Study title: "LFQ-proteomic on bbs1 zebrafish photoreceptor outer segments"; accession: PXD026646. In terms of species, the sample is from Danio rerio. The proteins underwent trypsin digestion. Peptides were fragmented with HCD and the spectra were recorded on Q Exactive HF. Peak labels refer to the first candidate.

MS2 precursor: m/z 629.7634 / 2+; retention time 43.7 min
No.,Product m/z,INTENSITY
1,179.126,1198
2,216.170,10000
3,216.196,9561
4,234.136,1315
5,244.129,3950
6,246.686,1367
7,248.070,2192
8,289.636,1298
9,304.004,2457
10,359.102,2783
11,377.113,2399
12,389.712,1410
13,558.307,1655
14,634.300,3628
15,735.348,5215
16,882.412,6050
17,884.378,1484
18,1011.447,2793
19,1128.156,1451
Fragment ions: 634.30 -> y5+, 735.35 -> y6+, 882.41 -> y7+, 1011.45 -> y8+, 248.07 -> b2+, 377.11 -> b3+, 359.10 -> b3-H2O+
Proposed peptide: C[+57.0215]SEFTADIC[+57.0215]R - probable
Modifications: carbamidomethylation on C1 and carbamidomethylation on C9
Elemental formula: C50H79N15O19S2
Precursor error: +0.3 ppm
Cleavages seen: 4 of 9
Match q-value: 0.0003
Protein match: Isocitrate dehydrogenase [NAD] subunit, mitochondrial (idh3a, Q6NV33)
Location: 350-359
Stretches of unproven order: C1-S2, A6-R10